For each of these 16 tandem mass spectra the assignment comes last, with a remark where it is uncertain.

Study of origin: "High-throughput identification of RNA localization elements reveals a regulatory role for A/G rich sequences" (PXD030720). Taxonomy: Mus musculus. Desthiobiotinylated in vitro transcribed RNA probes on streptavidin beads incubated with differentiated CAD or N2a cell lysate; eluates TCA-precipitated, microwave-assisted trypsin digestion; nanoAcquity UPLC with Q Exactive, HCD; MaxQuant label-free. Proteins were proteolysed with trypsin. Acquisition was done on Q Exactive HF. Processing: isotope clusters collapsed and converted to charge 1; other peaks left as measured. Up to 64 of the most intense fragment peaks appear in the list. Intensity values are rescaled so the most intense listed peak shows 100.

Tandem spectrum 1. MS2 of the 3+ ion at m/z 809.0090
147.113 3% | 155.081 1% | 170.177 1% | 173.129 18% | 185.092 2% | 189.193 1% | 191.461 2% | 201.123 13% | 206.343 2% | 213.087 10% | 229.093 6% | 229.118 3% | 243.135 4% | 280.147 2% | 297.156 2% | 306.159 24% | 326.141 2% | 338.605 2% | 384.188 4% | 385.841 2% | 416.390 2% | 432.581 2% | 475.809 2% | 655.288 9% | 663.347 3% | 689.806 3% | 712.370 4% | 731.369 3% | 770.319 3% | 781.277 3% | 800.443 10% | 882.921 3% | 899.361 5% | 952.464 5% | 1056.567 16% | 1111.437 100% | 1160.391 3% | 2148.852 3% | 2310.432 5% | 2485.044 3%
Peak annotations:
306.159  y2
655.288  y5
770.319  y6
899.361  y7
1111.437  y9
201.123  b2
173.129  a2
185.092  PD-CO internal
213.087  PD internal
243.135  IE internal
Suggested sequence: TVIEYYSASNGEPDEDAYDMR
Posterior probability: 0.90
Elemental formula: C103H149N25O41S
Calculated mass: 2424.0064 Da
Explained intensity: 65%
Neutral mass: 2424.005 Da
Residues the ladder does not order: T1-V2, I3-E12, P13-D14, A17-D19, M20-R21

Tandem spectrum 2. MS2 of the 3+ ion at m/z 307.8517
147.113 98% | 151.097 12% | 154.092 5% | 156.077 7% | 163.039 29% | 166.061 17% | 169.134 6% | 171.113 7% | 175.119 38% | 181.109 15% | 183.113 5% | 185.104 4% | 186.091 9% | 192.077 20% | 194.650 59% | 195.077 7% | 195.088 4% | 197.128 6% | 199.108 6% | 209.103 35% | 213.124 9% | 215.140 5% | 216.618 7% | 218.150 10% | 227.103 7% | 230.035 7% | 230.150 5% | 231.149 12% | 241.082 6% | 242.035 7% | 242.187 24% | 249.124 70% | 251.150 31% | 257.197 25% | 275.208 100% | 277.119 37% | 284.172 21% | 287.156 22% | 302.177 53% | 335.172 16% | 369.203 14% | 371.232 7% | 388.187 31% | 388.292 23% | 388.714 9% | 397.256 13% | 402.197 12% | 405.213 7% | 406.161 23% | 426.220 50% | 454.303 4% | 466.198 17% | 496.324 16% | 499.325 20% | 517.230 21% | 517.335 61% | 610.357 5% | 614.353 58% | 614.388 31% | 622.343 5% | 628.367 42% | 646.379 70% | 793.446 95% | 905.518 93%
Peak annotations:
147.113  y1
275.208  y2
388.292  y3
194.650  y3²⁺
517.335  y4
646.379  y5
793.446  y6
405.213  b3
257.197  y2-H2O
499.325  y4-H2O
628.367  y5-H2O
388.714  y6-NH3²⁺
388.187  b3-NH3
517.230  b4-NH3
302.177  p-NH3³⁺
242.187  IK internal
249.124  FE-CO internal
277.119  FE internal
371.232  EIK internal
406.161  FEE internal
Suggested sequence: KFEEIKK
Posterior probability: 0.99
Elemental formula: C43H72N10O12
Calculated mass: 920.5331 Da
Explained intensity: 55%
Neutral mass: 920.533 Da
Residues the ladder does not order: none

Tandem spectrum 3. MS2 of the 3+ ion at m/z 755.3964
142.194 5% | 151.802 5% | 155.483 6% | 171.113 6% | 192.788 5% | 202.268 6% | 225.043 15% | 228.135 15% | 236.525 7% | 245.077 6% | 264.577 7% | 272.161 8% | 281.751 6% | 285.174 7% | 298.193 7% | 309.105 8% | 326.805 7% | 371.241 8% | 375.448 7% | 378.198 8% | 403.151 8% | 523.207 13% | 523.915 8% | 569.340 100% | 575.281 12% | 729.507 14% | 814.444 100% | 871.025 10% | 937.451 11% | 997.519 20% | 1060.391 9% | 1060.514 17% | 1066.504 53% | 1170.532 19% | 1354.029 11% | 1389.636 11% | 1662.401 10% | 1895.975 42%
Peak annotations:
371.241  y3
569.340  y5
285.174  y5²⁺
814.444  y8
1895.975  y18
272.161  b3
228.135  y4-NH3²⁺
171.113  LG internal
Suggested sequence: SALPPPSLQTSEELGSTPTPVR
Posterior probability: 0.60
Neutral mass: 2263.167 Da

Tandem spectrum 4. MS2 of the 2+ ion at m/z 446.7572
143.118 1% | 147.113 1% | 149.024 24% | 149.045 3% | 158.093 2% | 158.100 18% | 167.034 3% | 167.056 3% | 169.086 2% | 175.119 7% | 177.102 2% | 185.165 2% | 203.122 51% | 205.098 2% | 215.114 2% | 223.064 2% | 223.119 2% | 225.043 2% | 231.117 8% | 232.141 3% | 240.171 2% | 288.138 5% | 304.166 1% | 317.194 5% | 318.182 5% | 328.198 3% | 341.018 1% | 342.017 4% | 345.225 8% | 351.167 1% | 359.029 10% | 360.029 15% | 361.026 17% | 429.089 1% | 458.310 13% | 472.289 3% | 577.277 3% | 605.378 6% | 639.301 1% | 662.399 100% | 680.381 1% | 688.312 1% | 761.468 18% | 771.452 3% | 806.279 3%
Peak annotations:
175.119  y1
232.141  y2
345.225  y3
458.310  y4
605.378  y5
662.399  y6
761.468  y7
231.117  b2
288.138  b3
158.093  y1-NH3
215.114  y2-NH3
328.198  y3-NH3
203.122  a2
177.102  GF-CO internal
205.098  GF internal
304.166  VGF internal
318.182  GFI internal
Suggested sequence: MVGFIIGR
Posterior probability: 0.99
Elemental formula: C41H69N11O9S
Calculated mass: 891.5000 Da
Explained intensity: 63%
Neutral mass: 891.500 Da
Residues the ladder does not order: none

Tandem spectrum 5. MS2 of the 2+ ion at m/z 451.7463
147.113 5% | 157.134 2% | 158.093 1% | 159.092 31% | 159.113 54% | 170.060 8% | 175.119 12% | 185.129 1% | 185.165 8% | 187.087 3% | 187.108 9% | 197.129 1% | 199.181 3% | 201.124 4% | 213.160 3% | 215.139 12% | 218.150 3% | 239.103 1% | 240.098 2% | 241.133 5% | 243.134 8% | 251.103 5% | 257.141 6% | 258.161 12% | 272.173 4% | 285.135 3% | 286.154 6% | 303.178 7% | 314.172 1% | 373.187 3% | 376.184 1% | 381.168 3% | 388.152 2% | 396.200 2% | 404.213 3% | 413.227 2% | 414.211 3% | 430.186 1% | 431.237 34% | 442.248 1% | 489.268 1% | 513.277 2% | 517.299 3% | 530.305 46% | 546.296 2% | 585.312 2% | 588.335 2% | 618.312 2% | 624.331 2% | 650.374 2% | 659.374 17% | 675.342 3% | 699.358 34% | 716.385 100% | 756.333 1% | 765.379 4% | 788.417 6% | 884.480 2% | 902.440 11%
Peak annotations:
175.119  y1
303.178  y2
431.237  y3
530.305  y4
716.385  y5
187.108  b2
373.187  b3
158.093  y1-NH3
286.154  y2-NH3
413.227  y3-H2O
414.211  y3-NH3
513.277  y4-NH3
257.141  y4-NH3²⁺
699.358  y5-NH3
159.113  a2
159.092  imm(W)
Suggested sequence: SVWVQQR
Posterior probability: 0.99
Elemental formula: C40H63N13O11
Calculated mass: 901.4770 Da
Explained intensity: 67%
Neutral mass: 901.478 Da
Residues the ladder does not order: S1-V2

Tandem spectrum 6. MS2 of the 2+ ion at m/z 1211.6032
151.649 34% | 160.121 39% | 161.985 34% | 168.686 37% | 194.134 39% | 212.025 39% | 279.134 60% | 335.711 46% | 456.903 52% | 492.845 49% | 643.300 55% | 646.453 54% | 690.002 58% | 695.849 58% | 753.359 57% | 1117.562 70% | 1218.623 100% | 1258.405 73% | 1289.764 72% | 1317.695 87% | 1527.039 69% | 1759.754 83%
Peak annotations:
1117.562  y11
1218.623  y12
1317.695  y13
Suggested sequence: AEISNAIDQYVTGTIGEGEDLVK
Posterior probability: 0.60
Neutral mass: 2421.192 Da

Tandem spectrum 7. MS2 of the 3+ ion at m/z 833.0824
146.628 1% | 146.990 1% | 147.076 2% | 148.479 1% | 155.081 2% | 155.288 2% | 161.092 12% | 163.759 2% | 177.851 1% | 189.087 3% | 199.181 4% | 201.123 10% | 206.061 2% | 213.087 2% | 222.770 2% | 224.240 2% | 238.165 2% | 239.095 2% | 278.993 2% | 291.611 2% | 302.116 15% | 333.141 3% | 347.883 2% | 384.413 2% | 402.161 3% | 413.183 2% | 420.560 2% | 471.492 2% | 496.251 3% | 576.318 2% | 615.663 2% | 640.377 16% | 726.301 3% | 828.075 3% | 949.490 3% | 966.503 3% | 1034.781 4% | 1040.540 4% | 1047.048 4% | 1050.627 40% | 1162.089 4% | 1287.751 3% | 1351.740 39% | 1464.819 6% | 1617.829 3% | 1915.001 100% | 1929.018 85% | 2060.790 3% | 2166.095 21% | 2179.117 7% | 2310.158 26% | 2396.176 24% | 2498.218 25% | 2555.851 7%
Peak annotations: nothing assigned
Suggested sequence: none found
Neutral mass: 2496.225 Da

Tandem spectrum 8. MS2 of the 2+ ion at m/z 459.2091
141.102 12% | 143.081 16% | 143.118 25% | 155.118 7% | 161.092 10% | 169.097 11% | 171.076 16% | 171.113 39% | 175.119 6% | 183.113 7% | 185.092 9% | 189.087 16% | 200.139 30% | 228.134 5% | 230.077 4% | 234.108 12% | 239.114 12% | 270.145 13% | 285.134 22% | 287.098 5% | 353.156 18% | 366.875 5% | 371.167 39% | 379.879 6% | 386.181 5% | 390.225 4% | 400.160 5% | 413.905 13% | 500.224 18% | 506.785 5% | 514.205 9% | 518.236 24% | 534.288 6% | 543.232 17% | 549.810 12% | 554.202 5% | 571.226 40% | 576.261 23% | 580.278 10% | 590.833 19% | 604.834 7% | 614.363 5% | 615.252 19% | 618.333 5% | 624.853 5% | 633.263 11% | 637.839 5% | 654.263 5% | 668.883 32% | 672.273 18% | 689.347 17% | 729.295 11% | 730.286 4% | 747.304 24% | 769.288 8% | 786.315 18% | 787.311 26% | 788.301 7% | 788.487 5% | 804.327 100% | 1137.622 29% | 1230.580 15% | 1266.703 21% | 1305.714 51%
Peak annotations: nothing assigned
Suggested sequence: none found
Neutral mass: 916.404 Da

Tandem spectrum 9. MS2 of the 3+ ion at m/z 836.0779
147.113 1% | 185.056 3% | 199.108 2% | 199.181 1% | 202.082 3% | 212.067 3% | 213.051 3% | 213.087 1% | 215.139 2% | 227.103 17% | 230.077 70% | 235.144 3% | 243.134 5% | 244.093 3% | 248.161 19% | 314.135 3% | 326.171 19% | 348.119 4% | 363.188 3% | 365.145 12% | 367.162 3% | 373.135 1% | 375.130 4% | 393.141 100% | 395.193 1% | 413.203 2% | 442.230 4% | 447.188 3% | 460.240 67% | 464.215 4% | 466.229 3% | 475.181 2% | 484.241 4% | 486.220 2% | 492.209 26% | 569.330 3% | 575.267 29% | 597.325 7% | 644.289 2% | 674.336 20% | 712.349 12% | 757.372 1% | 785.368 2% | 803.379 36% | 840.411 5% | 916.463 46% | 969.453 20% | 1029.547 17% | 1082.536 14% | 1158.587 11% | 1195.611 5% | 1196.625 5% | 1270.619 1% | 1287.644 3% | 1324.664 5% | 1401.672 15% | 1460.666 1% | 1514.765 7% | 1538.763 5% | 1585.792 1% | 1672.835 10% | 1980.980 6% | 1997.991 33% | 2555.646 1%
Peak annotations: nothing assigned
Suggested sequence: not identified
Neutral mass: 2505.212 Da

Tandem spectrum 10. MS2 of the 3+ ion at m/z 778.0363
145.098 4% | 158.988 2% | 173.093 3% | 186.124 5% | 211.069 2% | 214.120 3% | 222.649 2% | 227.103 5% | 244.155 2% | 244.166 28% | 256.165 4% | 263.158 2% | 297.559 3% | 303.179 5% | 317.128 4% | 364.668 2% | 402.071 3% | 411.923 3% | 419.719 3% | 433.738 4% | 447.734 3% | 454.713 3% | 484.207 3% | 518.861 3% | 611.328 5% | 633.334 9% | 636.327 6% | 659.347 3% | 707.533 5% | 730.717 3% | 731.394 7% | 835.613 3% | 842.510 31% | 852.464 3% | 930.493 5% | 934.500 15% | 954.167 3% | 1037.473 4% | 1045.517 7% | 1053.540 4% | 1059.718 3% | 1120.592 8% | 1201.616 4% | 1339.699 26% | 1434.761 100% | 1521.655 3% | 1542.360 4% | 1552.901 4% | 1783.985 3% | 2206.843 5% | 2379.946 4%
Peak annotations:
244.166  y2
731.394  y7
930.493  y9
1045.517  y10
1201.616  y12
173.093  b2
145.098  a2
Suggested sequence: TAAEGSGGPSTSQGVDAQATSDIPK
Posterior probability: 0.90
Elemental formula: C94H154N28O41
Calculated mass: 2331.0826 Da
Explained intensity: 15%
Neutral mass: 2331.087 Da
Residues the ladder does not order: T1-A2, A3-Q13, G14-V15, A17-Q18, A19-I23, P24-K25

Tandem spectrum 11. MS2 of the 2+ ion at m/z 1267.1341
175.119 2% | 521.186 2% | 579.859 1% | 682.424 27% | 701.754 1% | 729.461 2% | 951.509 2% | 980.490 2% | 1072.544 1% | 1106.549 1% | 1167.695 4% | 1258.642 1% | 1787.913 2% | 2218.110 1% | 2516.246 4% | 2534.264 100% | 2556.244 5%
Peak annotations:
175.119  y1
682.424  y6
521.186  b4
1258.642  p-NH3²⁺
Suggested sequence: FEEDIINSMSNSPATSKPPVTLR
Posterior probability: 0.60
Neutral mass: 2532.254 Da

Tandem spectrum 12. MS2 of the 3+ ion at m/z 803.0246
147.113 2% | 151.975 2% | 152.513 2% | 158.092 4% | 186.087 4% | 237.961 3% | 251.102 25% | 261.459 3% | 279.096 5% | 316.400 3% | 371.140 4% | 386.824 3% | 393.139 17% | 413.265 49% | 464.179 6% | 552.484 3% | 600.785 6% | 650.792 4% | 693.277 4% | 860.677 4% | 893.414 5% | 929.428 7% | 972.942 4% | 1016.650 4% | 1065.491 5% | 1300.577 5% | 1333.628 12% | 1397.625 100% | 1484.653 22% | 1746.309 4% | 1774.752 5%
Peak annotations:
147.113  y1
1300.577  y11
650.792  y11²⁺
1397.625  y12
1484.653  y13
893.414  y16²⁺
279.096  b2
393.139  b3
464.179  b4
1333.628  y12-CH4SO
251.102  a2
158.092  NA-CO internal
186.087  NA internal
Suggested sequence: DYNASASTISPPSSM(+15.99)EEDKFSK
Posterior probability: 0.90
Elemental formula: C101H155N25O41S
Calculated mass: 2406.0533 Da
Explained intensity: 65%
Neutral mass: 2406.052 Da
Residues the ladder does not order: D1-Y2, S5-A6, S7-I9, P12-S21

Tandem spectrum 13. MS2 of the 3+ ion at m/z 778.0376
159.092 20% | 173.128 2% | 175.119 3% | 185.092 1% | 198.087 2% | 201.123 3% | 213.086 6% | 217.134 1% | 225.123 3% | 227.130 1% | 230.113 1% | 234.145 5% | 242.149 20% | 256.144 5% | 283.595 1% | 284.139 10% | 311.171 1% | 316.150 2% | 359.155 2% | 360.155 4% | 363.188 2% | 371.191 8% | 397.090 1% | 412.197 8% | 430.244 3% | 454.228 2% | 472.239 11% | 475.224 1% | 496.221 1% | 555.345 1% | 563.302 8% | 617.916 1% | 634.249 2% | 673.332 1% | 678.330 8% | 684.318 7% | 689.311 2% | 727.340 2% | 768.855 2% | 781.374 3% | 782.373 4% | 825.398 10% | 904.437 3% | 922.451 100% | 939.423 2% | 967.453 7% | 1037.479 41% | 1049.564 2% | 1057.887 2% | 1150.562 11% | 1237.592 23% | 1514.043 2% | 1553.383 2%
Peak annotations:
234.145  y2
363.188  y3
563.302  y5
678.330  y6
825.398  y7
922.451  y8
1037.479  y9
1150.562  y10
1237.592  y11
242.149  b2
371.191  b3
472.239  b4
684.318  b6
781.374  b7
967.453  b8
904.437  y8-H2O
225.123  b2-NH3
454.228  b4-H2O
173.128  SL-CO internal
185.092  PD-CO internal
201.123  SL internal
213.086  PD internal
256.144  PW-CO internal
284.139  PW internal
316.150  SLD internal
359.155  QET internal
360.155  DPF internal
412.197  PWQ internal
496.221  PDPW internal
689.311  PFDSLE internal
727.340  PWQSLD internal
159.092  imm(W)
Suggested sequence: LQETPDPWQSLDPFDSLESK
Posterior probability: 0.99
Elemental formula: C104H154N24O37
Calculated mass: 2331.0907 Da
Explained intensity: 90%
Neutral mass: 2331.091 Da
Residues the ladder does not order: L1-Q2, P5-D6, S16-L17, S19-K20

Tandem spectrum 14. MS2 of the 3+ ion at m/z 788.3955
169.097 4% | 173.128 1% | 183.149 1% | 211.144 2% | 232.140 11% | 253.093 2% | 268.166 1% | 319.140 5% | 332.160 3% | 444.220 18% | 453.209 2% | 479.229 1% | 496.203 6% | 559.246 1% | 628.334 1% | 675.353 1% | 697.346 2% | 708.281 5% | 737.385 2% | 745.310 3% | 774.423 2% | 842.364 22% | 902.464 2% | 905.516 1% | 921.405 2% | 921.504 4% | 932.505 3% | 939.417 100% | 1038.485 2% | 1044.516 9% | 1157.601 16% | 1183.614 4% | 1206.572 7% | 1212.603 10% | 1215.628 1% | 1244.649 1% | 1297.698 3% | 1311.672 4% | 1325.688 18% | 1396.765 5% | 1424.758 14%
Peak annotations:
232.140  y2
444.220  y4
559.246  y5
745.310  y7
842.364  y8
939.417  y9
1038.485  y10
1206.572  y12
211.144  b2
905.516  b8
1157.601  b10
1325.688  b12
1424.758  b13
921.405  y9-H2O
183.149  a2
1297.698  a12
1396.765  a13
169.097  PA internal
253.093  HD internal
268.166  PAV internal
332.160  PAY internal
453.209  TVHD internal
479.229  PAYF internal
496.203  PPGED internal
Suggested sequence: IPAYFITVHDPAVPPGEDPDGR
Posterior probability: 0.90
Elemental formula: C108H159N27O33
Calculated mass: 2362.1594 Da
Explained intensity: 81%
Neutral mass: 2362.165 Da
Residues the ladder does not order: I1-P2, A3-V8, H9-D10, P11-A12, G16-E17, P19-D20, G21-R22

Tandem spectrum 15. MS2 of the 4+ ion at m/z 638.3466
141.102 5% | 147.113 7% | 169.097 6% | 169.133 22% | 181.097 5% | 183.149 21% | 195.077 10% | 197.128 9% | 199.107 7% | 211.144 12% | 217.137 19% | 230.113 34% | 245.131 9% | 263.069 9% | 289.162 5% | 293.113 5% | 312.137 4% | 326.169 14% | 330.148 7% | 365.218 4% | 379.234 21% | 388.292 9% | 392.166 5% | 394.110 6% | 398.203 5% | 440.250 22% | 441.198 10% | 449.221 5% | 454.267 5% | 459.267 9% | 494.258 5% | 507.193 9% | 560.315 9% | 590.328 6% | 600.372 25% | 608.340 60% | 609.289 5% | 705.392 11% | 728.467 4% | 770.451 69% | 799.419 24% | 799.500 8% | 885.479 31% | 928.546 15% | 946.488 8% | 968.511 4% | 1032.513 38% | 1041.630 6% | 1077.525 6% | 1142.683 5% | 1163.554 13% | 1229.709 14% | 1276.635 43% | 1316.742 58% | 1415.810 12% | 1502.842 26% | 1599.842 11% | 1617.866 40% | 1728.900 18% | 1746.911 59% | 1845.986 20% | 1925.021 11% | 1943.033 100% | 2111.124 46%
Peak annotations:
147.113  y1
388.292  y3
600.372  y5
728.467  y6
799.500  y7
928.546  y8
1041.630  y9
1142.683  y10
1229.709  y11
1316.742  y12
1415.810  y13
1502.842  y14
1617.866  y15
1746.911  y16
1845.986  y17
1943.033  y18
2111.124  y20
230.113  b2
440.250  b4
608.340  b6
705.392  b7
1728.900  y16-H2O
1925.021  y18-H2O
590.328  b6-H2O
141.102  PA-CO internal
169.097  PA internal
169.133  PV-CO internal
183.149  PI-CO internal
197.128  PV internal
211.144  PI internal
326.169  PVE internal
365.218  PAPV internal
379.234  PIPA internal
441.198  PVED internal
454.267  KPDL internal
494.258  PAPVE internal
609.289  PAPVED internal
Suggested sequence: TQPIPAPVEDSVSSTIEAKPDLKK
Posterior probability: 0.99
Elemental formula: C112H188N28O39
Calculated mass: 2549.3588 Da
Explained intensity: 67%
Neutral mass: 2549.357 Da
Residues the ladder does not order: T1-Q2, P3-I4, P5-A6, P20-D21, L22-K23

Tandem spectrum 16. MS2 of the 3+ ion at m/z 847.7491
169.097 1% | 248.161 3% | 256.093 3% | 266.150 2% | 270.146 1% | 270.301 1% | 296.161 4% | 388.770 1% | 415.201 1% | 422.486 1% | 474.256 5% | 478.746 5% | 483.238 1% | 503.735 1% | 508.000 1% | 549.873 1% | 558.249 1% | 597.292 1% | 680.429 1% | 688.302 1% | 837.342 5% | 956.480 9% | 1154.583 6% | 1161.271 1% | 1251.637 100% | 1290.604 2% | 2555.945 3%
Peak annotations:
248.161  y2
474.256  y4
956.480  y8
478.746  y8²⁺
1154.583  y10
1251.637  y11
837.342  b8
1290.604  b13
256.093  b3-H2O
169.097  PA internal
266.150  APP internal
270.146  PAT internal
296.161  PPT internal
415.201  MPVS internal
483.238  PAWQ internal
Suggested sequence: GSEPATYMPVSVAPPTPAWQPETK
Posterior probability: 0.90
Elemental formula: C115H173N27O36S
Calculated mass: 2540.2257 Da
Explained intensity: 91%
Neutral mass: 2540.225 Da
Residues the ladder does not order: G1-M8, P9-A13, P15-T16, P17-Q20, P21-E22, T23-K24